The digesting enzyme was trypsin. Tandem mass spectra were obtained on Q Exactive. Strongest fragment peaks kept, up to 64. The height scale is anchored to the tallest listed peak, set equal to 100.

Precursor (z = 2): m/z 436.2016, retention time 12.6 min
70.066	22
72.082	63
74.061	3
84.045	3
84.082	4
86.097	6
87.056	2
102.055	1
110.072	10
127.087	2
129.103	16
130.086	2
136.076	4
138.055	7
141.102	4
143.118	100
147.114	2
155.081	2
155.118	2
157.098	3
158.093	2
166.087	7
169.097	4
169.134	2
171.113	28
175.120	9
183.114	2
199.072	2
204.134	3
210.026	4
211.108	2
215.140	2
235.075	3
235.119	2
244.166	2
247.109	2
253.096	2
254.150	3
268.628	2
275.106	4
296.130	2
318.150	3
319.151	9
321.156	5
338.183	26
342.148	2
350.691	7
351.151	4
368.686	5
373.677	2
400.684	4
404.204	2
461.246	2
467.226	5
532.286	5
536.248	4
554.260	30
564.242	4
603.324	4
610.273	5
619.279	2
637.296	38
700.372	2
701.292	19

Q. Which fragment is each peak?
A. 175.120 -> y1, 338.183 -> y2, 467.226 -> y3, 554.260 -> y4, 701.292 -> y5, 351.151 -> y5++, 400.684 -> y6++, 171.113 -> b2, 318.150 -> b3, 158.093 -> y1-NH3, 321.156 -> y2-NH3, 536.248 -> y4-H2O, 268.628 -> y4-H2O++, 637.296 -> y5-CH4SO, 319.151 -> y5-CH4SO++, 342.148 -> y5-H2O++, 368.686 -> y6-CH4SO++, 254.150 -> b3-CH4SO, 143.118 -> a2, 404.204 -> precursor-CH4SO++, 235.075 -> internal-M[+15.9949]S, 247.109 -> internal-VM[+15.9949], 72.082 -> V immonium, 84.045 -> E-H2O immonium, 102.055 -> E immonium, 136.076 -> Y immonium

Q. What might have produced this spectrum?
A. AVM[+15.9949]SEYR (confident)

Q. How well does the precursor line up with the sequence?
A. The deviation from the calculated m/z of 436.2026 is -2.2 ppm.

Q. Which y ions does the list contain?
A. y1, y2, y3, y4, y5 and y6.